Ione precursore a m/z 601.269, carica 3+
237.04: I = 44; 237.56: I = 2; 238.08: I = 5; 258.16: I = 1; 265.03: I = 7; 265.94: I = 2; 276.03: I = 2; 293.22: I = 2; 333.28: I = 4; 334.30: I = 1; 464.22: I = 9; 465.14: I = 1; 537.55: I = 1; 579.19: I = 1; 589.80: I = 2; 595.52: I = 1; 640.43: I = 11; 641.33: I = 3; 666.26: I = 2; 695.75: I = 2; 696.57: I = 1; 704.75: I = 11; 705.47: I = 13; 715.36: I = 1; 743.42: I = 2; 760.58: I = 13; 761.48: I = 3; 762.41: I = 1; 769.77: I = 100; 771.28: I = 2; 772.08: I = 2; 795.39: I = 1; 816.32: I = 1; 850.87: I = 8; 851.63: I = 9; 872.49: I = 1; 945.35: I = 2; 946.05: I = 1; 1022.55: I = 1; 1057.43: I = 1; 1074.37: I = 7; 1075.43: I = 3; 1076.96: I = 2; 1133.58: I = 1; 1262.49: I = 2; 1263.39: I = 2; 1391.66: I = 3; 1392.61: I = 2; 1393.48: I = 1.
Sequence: TYEETRLNESDMGEK, very strong
Modified residues: none
Calculated monoisotopic mass: 1800.7836 Da
Bonds covered: 6 of 14
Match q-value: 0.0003
Neutral mass: 1800.785 Da
Order not fixed by the main ion series: T5-D11, G13-K15
Peak assignments:
237.04,a2
265.03,b2
333.28,y3
464.22,y4
465.14,y4 M+1
640.43,y11 2+
695.75,y12-H2O 2+
704.75,y12 2+
760.58,y13-H2O 2+
769.77,y13 2+
850.87,y14 2+
1262.49,y11-NH3
1263.39,y11-NH3 M+1
1391.66,y12-NH3
1392.61,y12-NH3 M+1

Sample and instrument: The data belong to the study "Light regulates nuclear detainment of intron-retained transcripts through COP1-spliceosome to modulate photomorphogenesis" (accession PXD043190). Species: Arabidopsis thaliana. Recorded for this sample: genotype: DCS5 overexpression (YFP tag); treatment: immunoprecipitation bait DCS5 (YFP tag). Digested with trypsin. MS instrument: Orbitrap Fusion | fragmentation: HCD. Fragment tolerance: 0.5 m/z.